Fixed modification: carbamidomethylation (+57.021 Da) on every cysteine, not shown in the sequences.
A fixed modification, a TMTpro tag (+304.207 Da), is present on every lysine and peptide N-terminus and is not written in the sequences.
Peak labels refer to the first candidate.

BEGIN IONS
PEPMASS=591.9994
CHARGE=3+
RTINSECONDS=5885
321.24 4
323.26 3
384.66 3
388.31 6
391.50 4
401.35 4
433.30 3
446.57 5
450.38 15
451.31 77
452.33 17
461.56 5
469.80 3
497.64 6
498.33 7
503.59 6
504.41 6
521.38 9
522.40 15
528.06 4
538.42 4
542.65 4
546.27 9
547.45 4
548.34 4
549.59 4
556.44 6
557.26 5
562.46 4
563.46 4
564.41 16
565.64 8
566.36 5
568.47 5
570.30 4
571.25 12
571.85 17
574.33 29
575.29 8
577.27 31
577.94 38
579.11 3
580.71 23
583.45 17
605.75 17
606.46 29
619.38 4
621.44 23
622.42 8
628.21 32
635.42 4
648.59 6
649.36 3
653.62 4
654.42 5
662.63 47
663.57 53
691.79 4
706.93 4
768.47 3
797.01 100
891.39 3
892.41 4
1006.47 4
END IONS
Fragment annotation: y1 (451.31); b9^2+ (662.63); b7^2+ (577.27); y3 (621.44); b8^2+ (605.75); y1 isotope (452.33); y2 (564.41); y2-H2O (546.27); y3 isotope (622.42); y6^2+ (498.33); b6 (1006.47); b3 (619.38); b5 (892.41); y4 (768.47)
Top candidate: QGECLNFGIK
Confidence: 99%
Mods: only the fixed ones
Elemental formula: C66[13C]14H130N16[15N]4O22S
Calculated monoisotopic mass: 1772.9740 Da
Error: +1.3 ppm
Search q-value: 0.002
Protein match: Zinc finger CCCH domain-containing protein 11A (ZC3H11A, O75152)
Protein positions: 206-215
Order taken from the database: Q1-E3

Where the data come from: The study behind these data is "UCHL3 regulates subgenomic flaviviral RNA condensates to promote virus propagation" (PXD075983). Sampled organism(s): Homo sapiens. The study asks which host proteins associate with Zika virus subgenomic flaviviral RNA (sfRNA) during infection. HEK293 cells expressing a BoxB-tagged sfRNA or a control RNA motif together with the BASU biotin ligase were infected with Zika virus or mock-infected, and biotinylated proteins were captured on streptavidin and quantified by isobaric-labelled LC-MS/MS. Biotin-labelled proteins captured on streptavidin magnetic beads, eluted by boiling, digested, TMT labelled, peptides fractionated; LC-MS/MS on Q Exactive Orbitrap. Conditions of this sample: strain: HEK293; material: streptavidin pulldown of cell lysate; extract: biotinylated proteins (BASU proximity labelling, streptavidin enrichment); mixed conditions: ZIKV sfRNA-BoxB or control RNA motif, Zika virus or mock infection. Digestion of the proteins employed trypsin. The fragmentation method was CID, and the measurements were made on Q Exactive HF. Fragment tolerance: 0.5 m/z.